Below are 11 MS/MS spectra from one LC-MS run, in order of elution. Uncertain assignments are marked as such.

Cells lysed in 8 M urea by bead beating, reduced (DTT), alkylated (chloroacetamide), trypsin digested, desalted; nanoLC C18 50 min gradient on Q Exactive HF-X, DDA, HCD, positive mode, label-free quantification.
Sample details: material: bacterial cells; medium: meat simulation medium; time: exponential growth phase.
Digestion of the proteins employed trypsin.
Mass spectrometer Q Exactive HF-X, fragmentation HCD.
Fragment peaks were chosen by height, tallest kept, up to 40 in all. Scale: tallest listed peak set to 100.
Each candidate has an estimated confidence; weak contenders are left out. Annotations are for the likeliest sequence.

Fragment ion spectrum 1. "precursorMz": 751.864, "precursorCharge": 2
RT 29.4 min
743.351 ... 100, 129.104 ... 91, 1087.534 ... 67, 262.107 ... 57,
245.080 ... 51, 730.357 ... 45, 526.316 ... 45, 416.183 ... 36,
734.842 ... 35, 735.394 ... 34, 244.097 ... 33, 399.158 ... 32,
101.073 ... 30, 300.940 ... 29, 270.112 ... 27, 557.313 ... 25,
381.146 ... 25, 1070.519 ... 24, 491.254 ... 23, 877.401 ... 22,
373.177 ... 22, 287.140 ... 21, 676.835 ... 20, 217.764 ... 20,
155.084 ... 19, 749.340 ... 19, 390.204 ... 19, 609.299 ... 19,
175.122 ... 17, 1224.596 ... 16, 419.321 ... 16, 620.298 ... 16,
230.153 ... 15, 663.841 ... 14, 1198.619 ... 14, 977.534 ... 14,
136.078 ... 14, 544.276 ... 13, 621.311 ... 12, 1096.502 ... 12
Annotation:
imm. Q: 101.073
internal TK: 230.153
y2-H2O: 244.097
y2-NH3: 245.080
y2: 262.107
b2-NH3: 270.112
b2: 287.140
y3-NH3: 373.177
y3: 390.204
b3-NH3: 399.158
b3: 416.183
y4: 491.254
y9++: 544.276
b5-NH3: 609.299
y5: 620.298
b10++: 621.311
b11-NH3++: 676.835
parent-NH3++: 743.351
y6: 749.340
y7: 877.401
y9-NH3: 1070.519
y9: 1087.534
b9-NH3: 1096.502
b10-NH3: 1224.596
Plausible peptides:
- (carb)-KDEPIQEETKQD (prob. 70%)

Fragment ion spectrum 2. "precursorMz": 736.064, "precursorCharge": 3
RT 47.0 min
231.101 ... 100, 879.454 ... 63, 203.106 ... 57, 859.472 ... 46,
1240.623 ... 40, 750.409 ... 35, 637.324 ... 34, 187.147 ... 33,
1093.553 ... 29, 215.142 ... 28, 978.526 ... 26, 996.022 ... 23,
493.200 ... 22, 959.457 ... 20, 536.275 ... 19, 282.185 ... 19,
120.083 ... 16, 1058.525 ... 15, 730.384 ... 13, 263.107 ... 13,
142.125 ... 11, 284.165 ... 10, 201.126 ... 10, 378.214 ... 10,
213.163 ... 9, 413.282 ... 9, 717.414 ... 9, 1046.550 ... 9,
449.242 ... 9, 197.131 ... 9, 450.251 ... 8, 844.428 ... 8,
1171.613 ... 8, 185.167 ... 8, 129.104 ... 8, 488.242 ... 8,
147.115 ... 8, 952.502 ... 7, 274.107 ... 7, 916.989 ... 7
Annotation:
imm. F: 120.083
y1-H2O: 129.104
y1: 147.115
a2: 187.147
b2-H2O: 197.131
b2: 215.142
internal SAD: 274.107
b3-H2O: 284.165
b5: 488.242
y16++: 859.472
y17++: 916.989
y18++: 952.502
y19++: 996.022
y20++: 1046.550
Plausible peptides:
- LTSADPAVNKETEGNVFATLK as its M+1 isotope (prob. 90%)
PTMs: none
Elemental formula: C96H157N25O34

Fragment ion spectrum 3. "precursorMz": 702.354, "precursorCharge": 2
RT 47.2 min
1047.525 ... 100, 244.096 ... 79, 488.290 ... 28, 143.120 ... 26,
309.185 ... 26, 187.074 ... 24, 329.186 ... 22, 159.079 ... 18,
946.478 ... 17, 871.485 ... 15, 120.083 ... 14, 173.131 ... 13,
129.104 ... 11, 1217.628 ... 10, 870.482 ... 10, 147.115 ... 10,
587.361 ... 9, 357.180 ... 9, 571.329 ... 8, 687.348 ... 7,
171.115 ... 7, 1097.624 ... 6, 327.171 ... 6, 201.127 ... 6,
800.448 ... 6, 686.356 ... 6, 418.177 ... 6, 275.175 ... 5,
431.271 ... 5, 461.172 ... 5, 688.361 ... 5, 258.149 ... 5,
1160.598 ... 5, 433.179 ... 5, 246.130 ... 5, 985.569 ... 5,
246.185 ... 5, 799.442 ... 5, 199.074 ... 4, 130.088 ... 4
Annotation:
imm. F: 120.083
y1-H2O: 129.104
y1-NH3: 130.088
internal GI-CO: 143.120
y1: 147.115
a2: 159.079
internal GI: 171.115
b2: 187.074
internal TN(-nh3): 199.074
b3: 244.096
y2: 246.185
a4: 329.186
b4: 357.180
y4: 431.271
internal TN(-nh3)DF: 461.172
y5: 488.290
y6: 587.361
y9: 946.478
y10: 1047.525
y11: 1160.598
y12: 1217.628
Plausible peptides:
- DAGITN(-nh3)DFVGGQVK (prob. 70%)

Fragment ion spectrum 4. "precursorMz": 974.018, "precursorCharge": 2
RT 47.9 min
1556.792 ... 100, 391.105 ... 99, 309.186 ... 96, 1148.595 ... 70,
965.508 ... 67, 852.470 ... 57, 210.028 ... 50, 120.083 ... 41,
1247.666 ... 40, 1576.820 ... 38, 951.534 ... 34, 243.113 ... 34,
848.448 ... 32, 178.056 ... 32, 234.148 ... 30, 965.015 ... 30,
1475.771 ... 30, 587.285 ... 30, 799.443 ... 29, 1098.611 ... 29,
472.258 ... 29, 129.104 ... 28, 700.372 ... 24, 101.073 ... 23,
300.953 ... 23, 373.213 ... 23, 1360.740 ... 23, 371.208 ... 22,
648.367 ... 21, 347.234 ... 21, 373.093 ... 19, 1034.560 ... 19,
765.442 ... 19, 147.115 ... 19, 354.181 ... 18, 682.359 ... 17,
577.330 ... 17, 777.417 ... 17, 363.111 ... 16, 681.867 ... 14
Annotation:
a1: 101.073
y1-H2O: 129.104
y1: 147.115
y2: 234.148
b2: 243.113
y3: 347.234
b3-NH3: 354.181
b3: 371.208
b4: 472.258
y5: 577.330
b5: 587.285
y6: 648.367
b6-H2O: 682.359
b6: 700.372
y7: 777.417
b7: 799.443
y8: 848.448
parent-H2O++: 965.015
parent-NH3++: 965.508
y10: 1034.560
y11: 1148.595
y12: 1247.666
y13: 1360.740
y14: 1475.771
y15: 1576.820
Plausible peptides:
- (cam)-ANKTDLVNSVAEATELSK (prob. 70%)

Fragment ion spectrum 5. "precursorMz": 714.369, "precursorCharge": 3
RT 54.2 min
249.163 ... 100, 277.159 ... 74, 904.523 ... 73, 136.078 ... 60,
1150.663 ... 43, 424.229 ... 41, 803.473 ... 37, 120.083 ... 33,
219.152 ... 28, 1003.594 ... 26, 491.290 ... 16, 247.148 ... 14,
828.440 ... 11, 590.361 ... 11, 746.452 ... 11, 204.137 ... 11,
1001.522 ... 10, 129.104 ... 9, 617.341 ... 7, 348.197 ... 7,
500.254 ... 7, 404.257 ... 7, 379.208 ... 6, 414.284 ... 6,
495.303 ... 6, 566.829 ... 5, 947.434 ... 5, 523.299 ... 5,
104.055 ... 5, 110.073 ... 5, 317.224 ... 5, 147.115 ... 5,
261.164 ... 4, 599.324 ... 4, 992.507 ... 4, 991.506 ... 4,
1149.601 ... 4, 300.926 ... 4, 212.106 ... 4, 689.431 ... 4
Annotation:
imm. M: 104.055
imm. H: 110.073
imm. F: 120.083
y1-H2O: 129.104
imm. Y: 136.078
y1: 147.115
y6-NH3++: 348.197
y4: 500.254
y5: 599.324
b5: 617.341
b7: 828.440
b8: 991.506
b8 isotope: 992.507
y9: 1001.522
Plausible peptides:
- KM(ox)LLDPNYFGTMLVHTDK as its M+2 isotope (prob. 85%)
PTMs: oxidation on M2
Elemental formula: C96H151N23O28S2
Organism: Brochothrix thermosphacta

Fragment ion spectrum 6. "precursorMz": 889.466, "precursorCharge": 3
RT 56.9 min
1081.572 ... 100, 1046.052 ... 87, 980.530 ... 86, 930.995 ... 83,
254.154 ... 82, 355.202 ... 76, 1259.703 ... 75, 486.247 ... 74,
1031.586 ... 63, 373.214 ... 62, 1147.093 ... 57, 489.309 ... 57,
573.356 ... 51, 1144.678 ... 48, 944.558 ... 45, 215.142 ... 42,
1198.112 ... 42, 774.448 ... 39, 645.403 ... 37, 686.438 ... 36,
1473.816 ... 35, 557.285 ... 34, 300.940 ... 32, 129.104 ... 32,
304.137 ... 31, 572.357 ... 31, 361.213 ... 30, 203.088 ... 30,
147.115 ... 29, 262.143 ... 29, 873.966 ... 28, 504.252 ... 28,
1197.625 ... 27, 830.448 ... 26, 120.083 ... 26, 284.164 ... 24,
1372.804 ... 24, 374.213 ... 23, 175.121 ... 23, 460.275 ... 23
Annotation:
y1-H2O: 129.104
y1: 147.115
internal MA: 203.088
internal LT: 215.142
b3-H2O: 254.154
y2: 262.143
internal TMA: 304.137
b4-H2O: 355.202
y3: 361.213
b4: 373.214
b5-H2O: 486.247
y4: 489.309
b5: 504.252
b6-H2O: 557.285
y6: 645.403
y7: 774.448
y16++: 830.448
y17++: 873.966
y18++: 930.995
y9: 944.558
y19++: 980.530
y10: 1031.586
y20++: 1046.052
y21++: 1081.572
y11: 1144.678
y22++: 1147.093
y23++: 1197.625
y12: 1259.703
y13: 1372.804
Plausible peptides:
- ASLTMAMVNSGETIDLSGIEGVKVDK as its M+1 isotope (prob. 90%)
PTMs: none
Elemental formula: C112H193N29O41S2

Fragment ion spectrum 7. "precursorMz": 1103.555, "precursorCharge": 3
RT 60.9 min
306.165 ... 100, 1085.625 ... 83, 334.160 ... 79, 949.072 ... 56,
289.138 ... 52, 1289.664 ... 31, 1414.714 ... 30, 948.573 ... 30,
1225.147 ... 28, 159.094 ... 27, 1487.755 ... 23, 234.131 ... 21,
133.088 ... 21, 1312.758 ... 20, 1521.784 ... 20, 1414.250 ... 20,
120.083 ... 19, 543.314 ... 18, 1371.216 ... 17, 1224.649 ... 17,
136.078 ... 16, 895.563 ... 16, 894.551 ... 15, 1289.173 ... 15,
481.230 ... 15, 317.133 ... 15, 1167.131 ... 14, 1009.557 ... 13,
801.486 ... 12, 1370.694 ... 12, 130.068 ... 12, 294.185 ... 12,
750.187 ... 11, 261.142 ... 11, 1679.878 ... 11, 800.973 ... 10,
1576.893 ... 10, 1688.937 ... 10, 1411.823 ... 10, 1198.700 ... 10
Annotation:
imm. F: 120.083
imm. Y: 136.078
imm. W: 159.094
y2: 294.185
a2: 306.165
b2: 334.160
b3: 481.230
y9++: 543.314
y17++: 1009.557
y9: 1085.625
y20++: 1167.131
y10: 1198.700
y21++: 1224.649
y21++ isotope: 1225.147
y22++: 1289.173
y22++ isotope: 1289.664
y11: 1312.758
y23++: 1370.694
y12: 1411.823
y25++: 1487.755
y14: 1688.937
Plausible peptides:
- WFFSYEDSDIETVNYVNIPVNRPVEFK as its M+1 isotope (prob. 90%)
PTMs: none
Elemental formula: C155H219N35O46
Organism: Brochothrix thermosphacta

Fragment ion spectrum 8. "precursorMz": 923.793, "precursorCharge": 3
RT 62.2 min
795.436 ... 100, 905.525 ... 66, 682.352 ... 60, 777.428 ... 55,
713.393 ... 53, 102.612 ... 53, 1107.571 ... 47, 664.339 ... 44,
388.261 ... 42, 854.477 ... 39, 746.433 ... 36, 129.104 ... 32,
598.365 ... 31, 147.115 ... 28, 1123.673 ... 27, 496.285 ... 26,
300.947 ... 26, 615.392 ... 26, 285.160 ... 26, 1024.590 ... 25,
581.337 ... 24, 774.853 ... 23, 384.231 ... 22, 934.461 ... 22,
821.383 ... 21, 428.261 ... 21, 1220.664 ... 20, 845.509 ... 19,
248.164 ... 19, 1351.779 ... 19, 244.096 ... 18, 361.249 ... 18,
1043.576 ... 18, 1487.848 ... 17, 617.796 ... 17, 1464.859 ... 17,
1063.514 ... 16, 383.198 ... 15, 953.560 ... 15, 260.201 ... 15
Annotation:
y1-H2O: 129.104
y1: 147.115
y2: 260.201
internal NIG: 285.160
y4: 388.261
y6-NH3: 598.365
y6: 615.392
b11++: 617.796
y7: 746.433
b14++: 774.853
b7: 821.383
y8: 845.509
b8: 934.461
y10-CH4SO: 1043.576
b9: 1063.514
y10: 1107.571
y11: 1220.664
Plausible peptides:
- KYEAEEALENGANEIDM(ox)VMNIGALK as its M+1 isotope (prob. 90%)
PTMs: oxidation on M17
Elemental formula: C117H190N30O43S2
Organism: Brochothrix thermosphacta

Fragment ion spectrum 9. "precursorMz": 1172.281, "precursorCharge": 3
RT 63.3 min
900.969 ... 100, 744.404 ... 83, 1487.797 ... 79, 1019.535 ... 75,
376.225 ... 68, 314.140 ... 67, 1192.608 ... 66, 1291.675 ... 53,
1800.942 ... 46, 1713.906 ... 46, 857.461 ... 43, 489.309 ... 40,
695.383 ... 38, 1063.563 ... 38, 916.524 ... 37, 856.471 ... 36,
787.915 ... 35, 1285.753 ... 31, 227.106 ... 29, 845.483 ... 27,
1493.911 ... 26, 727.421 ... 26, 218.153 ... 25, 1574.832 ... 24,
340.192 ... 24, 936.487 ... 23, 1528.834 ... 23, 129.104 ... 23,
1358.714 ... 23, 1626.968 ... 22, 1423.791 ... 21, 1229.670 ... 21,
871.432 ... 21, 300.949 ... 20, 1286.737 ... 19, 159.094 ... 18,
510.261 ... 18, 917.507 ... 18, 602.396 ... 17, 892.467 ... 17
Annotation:
y1-H2O: 129.104
imm. W: 159.094
y2: 218.153
internal PE: 227.106
internal PES: 314.140
internal PLE: 340.192
y4: 376.225
y5: 489.309
internal PESPV: 510.261
y6: 602.396
b6: 727.421
y14++: 744.404
y15++: 787.915
y8: 845.483
b7: 856.471
b15++: 857.461
y17++: 900.969
y9: 916.524
y18++: 936.487
b8: 1019.535
y10: 1063.563
y11: 1192.608
b10: 1229.670
y12: 1291.675
b11: 1358.714
y14-CH4SO: 1423.791
y14: 1487.797
b13: 1528.834
y15: 1574.832
b15: 1713.906
y17: 1800.942
Plausible peptides:
- WKELGLEYPLEGINAPESPVVEM(ox)ANELLGTAK as its M+1 isotope (prob. 99%)
PTMs: oxidation on M23
Elemental formula: C158H249N37O51S
Organism: Brochothrix thermosphacta

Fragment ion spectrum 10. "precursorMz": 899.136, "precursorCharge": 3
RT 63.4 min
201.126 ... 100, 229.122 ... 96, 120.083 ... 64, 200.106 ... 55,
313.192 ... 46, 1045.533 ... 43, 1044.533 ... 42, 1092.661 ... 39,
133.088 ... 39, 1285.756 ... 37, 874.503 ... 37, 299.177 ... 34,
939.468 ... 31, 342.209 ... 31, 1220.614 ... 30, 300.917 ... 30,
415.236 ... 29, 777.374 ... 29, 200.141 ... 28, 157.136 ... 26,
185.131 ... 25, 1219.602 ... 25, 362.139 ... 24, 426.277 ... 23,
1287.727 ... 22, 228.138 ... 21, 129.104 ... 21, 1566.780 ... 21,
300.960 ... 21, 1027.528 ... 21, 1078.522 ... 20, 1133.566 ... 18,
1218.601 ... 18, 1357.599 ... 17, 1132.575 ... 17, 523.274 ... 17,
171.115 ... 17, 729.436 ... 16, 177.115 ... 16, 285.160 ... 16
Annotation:
y1-H2O: 129.104
b2: 200.106
b3: 313.192
y5: 415.236
b4: 426.277
y20++: 1078.522
Plausible peptides:
- AQLLIWLLQTN(deam)SGDMTELNHPGGGK as its M+1 isotope (prob. 25%)
- AQLLIWLLQTNSGDMTELN(deam)HPGGGK as its M+1 isotope (prob. 20%)
- AQLLIWLLQ(deam)TNSGDMTELNHPGGGK as its M+1 isotope (prob. 10%)

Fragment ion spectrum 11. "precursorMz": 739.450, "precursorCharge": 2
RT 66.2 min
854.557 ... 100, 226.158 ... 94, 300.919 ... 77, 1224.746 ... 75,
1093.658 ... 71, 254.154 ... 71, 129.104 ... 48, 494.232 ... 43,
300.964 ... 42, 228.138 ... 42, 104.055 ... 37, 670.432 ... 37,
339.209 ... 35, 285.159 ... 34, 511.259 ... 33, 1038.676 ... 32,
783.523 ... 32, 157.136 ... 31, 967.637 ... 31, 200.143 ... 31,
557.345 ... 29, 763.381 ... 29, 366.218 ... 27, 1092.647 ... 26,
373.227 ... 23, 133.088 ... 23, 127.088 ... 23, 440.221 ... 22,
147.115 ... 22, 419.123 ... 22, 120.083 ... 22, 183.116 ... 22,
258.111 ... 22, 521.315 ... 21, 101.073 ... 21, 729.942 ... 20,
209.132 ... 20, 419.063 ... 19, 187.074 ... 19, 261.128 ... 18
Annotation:
imm. Q: 101.073
a1: 127.088
internal GE: 187.074
a2: 226.158
b2: 254.154
internal GEA: 258.111
y3: 373.227
b4: 440.221
b5-NH3: 494.232
b5: 511.259
y5: 557.345
y6: 670.432
y7: 783.523
y8: 854.557
y9: 967.637
y10: 1038.676
y12: 1224.746
Plausible peptides:
- (+26)-QVGEAIAILALTPR (prob. 90%)
PTMs: an acetaldehyde adduct on the N-terminus
Organism: Brochothrix thermosphacta